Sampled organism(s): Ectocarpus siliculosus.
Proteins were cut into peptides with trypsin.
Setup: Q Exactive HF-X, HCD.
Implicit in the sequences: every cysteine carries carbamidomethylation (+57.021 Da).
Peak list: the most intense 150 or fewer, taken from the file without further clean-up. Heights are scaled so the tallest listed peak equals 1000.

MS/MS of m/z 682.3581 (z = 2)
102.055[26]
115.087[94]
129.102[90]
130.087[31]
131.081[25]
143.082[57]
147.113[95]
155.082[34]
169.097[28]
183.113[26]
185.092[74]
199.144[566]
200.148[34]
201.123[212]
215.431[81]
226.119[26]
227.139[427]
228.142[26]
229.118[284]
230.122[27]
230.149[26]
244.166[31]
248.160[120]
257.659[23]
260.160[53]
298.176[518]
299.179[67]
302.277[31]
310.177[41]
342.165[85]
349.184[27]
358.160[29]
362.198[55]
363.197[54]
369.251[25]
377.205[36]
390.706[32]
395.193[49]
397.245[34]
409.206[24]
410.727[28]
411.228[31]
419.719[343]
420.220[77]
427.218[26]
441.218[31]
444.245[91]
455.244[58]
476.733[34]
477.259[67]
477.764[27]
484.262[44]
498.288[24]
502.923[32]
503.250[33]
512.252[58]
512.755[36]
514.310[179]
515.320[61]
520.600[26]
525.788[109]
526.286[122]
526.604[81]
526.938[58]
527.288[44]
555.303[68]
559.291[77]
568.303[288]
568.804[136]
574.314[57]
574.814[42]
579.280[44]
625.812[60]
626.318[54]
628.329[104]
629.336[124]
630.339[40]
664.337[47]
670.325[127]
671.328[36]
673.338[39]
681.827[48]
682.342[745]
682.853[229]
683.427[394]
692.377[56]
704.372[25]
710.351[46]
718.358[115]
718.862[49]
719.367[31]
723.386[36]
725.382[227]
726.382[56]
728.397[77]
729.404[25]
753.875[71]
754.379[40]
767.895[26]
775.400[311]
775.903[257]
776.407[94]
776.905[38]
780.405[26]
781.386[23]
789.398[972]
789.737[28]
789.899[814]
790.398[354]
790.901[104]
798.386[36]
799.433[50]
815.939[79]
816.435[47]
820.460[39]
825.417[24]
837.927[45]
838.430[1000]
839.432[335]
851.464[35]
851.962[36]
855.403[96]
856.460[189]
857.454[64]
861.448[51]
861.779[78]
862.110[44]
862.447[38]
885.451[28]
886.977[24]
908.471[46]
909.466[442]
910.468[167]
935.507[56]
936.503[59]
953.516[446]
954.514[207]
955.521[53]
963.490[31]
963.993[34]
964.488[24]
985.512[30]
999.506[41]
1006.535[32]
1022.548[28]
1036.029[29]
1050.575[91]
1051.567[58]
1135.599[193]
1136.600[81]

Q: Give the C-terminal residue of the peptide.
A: That is lysine (K).

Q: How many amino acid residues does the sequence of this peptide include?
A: Peptide length = 12 residues.

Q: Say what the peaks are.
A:
| m/z | ion |
|---|---|
| 102.055 | immonium E |
| 129.102 | y1-H2O |
| 130.087 | y1-NH3 |
| 147.113 | y1 |
| 201.123 | a2 |
| 229.118 | b2 |
| 230.122 | b2+i |
| 230.149 | y2-H2O |
| 248.160 | y2 |
| 358.160 | b3 |
| 377.205 | y3 |
| 559.291 | y10-H2O²⁺ |
| 568.303 | y10²⁺ |
| 568.804 | y10²⁺+i |
| 574.314 | y5-NH3 |
| 625.812 | y11²⁺ |
| 626.318 | y11²⁺+i |
| 673.338 | p-H2O²⁺ |
| 692.377 | y6 |
| 935.507 | y8 |
| 936.503 | y8+i |
| 1006.535 | y9 |
| 1135.599 | y10 |
| 1136.600 | y10+i |

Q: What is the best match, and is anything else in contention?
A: LDEADKTTIETK 90%

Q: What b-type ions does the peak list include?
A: b2 and b3.

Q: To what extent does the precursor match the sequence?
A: A theoretical m/z of 682.3512 puts the error at +10.1 ppm.

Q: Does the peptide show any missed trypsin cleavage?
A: Missed cleavages: 1; C-terminal to K6.

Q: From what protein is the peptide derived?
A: Molecular chaperones HSP70/HSC70, HSP70 superfamily (HSP, D7FZN2), residues 565 to 576.